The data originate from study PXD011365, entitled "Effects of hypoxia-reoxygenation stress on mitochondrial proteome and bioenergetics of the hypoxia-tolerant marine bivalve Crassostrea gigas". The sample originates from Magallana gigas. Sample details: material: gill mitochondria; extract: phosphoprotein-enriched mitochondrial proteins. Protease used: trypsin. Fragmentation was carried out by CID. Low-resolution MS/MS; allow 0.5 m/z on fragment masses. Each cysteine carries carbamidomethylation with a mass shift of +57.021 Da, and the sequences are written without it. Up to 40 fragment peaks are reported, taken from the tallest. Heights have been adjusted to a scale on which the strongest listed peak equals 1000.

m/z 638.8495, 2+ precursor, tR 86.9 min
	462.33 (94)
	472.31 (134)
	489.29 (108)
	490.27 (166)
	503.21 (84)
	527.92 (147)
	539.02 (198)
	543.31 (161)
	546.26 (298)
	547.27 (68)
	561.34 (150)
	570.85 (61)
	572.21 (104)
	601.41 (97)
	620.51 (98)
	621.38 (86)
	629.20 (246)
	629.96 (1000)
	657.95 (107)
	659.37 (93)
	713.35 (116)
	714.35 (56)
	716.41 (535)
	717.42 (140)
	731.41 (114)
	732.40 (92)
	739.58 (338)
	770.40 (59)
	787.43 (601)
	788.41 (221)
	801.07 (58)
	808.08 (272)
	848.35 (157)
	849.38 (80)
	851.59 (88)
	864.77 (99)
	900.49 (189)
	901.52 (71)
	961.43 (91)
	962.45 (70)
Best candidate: FGTAIAGIGDINK - 99%
Mods: none; Molecular formula: C57H93N15O18; Precursor mass error: +1.7 ppm; Explained intensity: 59%; Backbone bonds with an ion: 6 of 12; Stretches of unproven order: F1-A4, D10-K13
Ion assignments:
462.33  a5
472.31  b5-H2O or y4-NH3
489.29  y4
490.27  b5
543.31  b6-H2O
546.26  y5
547.27  y5 M+1
561.34  b6
629.96  parent-H2O++
659.37  y6
713.35  b8-H2O
714.35  b8-H2O M+1
716.41  y7
717.42  y7 M+1
731.41  b8
787.43  y8
900.49  y9
901.52  y9 M+1